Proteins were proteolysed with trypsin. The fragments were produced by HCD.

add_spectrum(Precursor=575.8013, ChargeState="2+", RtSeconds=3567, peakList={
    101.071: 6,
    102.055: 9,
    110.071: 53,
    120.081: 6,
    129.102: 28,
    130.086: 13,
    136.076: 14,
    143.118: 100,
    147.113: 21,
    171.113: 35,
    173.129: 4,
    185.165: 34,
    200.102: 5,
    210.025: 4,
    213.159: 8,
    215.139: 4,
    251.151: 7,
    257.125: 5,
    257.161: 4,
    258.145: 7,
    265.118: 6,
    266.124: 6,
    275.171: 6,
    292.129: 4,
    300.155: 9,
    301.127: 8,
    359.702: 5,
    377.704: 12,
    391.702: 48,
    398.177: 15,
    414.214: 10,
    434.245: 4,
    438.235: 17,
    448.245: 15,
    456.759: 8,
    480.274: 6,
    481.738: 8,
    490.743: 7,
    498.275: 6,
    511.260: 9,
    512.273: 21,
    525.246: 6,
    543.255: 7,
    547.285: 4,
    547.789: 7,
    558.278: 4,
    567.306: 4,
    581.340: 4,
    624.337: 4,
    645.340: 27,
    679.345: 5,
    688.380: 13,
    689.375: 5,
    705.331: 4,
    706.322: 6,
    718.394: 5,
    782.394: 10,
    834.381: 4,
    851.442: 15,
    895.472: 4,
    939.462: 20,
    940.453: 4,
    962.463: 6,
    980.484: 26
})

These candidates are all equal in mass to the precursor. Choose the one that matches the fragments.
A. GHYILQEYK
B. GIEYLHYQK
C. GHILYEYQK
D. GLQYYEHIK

Answer: B
b and y ions that find a matching peak: 2 for A, 10 for B, 4 for C and 6 for D.

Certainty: strong, 90%
Peaks accounted for: 101.071: imm Q, 102.055: imm E, 110.071: imm H, 129.102: y1-H2O, 130.086: y1-NH3, 136.076: imm Y, 143.118: a2, 147.113: y1, 171.113: b2, 251.151: int. LH, 257.161: y2-H2O, 258.145: y2-NH3, 275.171: y2, 292.129: int. YQ, 300.155: b3, 301.127: int. HY, 414.214: int. YLH, 438.235: y3, 481.738: y7-H2O 2+, 490.743: y7 2+, 543.255: int. EYLH, 547.285: y8 2+, 688.380: y5, 851.442: y6, 962.463: y7-H2O, 980.484: y7